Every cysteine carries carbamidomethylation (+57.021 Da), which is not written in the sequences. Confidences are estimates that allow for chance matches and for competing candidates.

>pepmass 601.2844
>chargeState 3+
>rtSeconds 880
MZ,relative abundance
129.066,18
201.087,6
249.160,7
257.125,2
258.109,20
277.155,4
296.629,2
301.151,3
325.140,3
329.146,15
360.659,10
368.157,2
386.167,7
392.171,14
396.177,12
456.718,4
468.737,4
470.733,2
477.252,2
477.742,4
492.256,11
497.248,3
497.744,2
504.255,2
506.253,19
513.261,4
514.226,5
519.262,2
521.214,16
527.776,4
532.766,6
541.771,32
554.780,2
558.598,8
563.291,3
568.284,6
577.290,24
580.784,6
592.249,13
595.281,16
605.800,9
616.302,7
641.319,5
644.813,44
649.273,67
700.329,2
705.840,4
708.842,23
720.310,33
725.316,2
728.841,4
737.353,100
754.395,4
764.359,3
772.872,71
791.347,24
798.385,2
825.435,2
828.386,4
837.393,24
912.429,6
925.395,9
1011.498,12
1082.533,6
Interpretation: GAEAGQGARGGVAAGAEGCR
Probability correct: 99%
Chemical formula: C69H116N28O27S | Monoisotopic mass: 1800.8285 Da | Backbone bonds with an ion: 15 of 19 | Neutral mass: 1800.831 Da
Fragment annotation: 129.07 (b2); 201.09 (internal AE); 257.13 (internal AGQ); 258.11 (b3); 296.63 (y5++); 301.15 (a4); 325.14 (y6++); 329.15 (b4); 360.66 (y7++); 368.16 (b5-H2O); 386.17 (b5); 392.17 (y3); 396.18 (y8++); 456.72 (b11++); 497.25 (b12-H2O++); 497.74 (b12-NH3++); 506.25 (b12++); 514.23 (b6); 521.21 (y4); 532.77 (b13-H2O++); 541.77 (b13++); 558.60 (y18+++); 568.28 (b14-H2O++); 577.29 (b14++); 580.78 (y12++); 592.25 (y5); 595.28 (prec-H2O+++); 605.80 (b15++); 616.30 (y13++); 641.32 (b16++); 644.81 (y14++); 649.27 (y6); 700.33 (y15-NH3++); 705.84 (b17++); 708.84 (y15++); 720.31 (y7); 728.84 (y16-NH3++); 737.35 (y16++); 764.36 (y17-NH3++); 772.87 (y17++); 791.35 (y8); 798.39 (b9); 828.39 (y18-H2O++); 837.39 (y18++); 912.43 (b11); 1011.50 (b12); 1082.53 (b13)

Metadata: Experimental condition: run type: standard. Fragment ions were generated by HCD. No biological sample was used; the peptides were synthesised.